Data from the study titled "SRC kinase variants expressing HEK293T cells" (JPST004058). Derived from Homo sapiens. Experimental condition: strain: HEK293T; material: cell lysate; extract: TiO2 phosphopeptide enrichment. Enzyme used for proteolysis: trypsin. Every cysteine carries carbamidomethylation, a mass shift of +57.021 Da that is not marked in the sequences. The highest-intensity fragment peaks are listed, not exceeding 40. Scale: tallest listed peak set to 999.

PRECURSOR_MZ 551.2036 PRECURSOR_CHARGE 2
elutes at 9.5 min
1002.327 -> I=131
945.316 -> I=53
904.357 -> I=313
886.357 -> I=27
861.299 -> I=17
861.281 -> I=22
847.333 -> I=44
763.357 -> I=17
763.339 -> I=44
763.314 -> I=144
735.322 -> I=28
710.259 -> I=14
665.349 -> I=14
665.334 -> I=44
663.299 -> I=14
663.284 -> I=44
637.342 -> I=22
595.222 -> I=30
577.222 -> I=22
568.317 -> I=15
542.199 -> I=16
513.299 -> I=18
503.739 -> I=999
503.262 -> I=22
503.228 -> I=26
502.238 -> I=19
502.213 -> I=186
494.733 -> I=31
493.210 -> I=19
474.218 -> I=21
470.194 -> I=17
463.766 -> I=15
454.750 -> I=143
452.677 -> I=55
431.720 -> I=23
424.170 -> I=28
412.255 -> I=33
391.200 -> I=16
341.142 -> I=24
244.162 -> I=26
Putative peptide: VGS(ph)DEEEEK
Match confidence: almost certain
Mods: phosphorylation on S3; Elemental formula: C40H65N10O24P; Theoretical neutral mass: 1100.3911 Da; Error: +1.4 ppm; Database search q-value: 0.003; Precursor neutral mass: 1100.393 Da; Order not shown by the fragments: S3-D4, E5-K9
Assigned peaks: y5 = 663.284, y7 = 945.316, y8 = 1002.327, y7-H3PO4 = 847.333, y7-H3PO4(2+) = 424.170, y8-H3PO4 = 904.357, y8-H3PO4(2+) = 452.677, b4-H3PO4 = 341.142, b5-H3PO4 = 470.194, parent-H3PO4(2+) = 502.213, parent-H2O(2+) = 542.199